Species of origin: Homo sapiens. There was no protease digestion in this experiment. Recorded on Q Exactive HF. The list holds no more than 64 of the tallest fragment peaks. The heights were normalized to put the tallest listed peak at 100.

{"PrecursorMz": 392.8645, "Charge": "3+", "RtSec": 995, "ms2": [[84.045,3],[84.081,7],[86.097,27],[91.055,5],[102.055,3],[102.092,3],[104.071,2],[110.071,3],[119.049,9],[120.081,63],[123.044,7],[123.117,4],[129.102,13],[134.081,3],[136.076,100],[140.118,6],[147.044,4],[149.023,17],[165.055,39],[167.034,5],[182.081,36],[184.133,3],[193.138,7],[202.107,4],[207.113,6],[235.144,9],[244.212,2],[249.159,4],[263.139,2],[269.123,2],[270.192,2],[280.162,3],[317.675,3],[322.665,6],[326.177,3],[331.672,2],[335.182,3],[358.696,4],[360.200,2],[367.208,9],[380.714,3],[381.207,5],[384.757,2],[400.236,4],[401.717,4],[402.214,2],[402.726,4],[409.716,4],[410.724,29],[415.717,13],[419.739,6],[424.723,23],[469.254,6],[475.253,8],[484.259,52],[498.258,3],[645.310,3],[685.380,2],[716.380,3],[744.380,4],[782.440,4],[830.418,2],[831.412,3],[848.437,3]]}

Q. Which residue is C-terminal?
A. Tyrosine [Y].

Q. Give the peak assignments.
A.
- y1 +Y, 182.081
- b5++, 331.672
- b6++ +V, 381.207
- b7 +S, 848.437
- b7++, 424.723
- b8++ +F, 498.258
- b2-NH3, 269.123
- b5-NH3, 645.310
- b5-H2O++, 322.665
- b6-NH3, 744.380
- b7-NH3, 831.412
- b7-H2O++, 415.717
- a1, 102.055
- immonium E-H2O, 84.045
- immonium F, 120.081
- immonium Y, 136.076

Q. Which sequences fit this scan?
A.
  ERYRGVSFY, high, 98%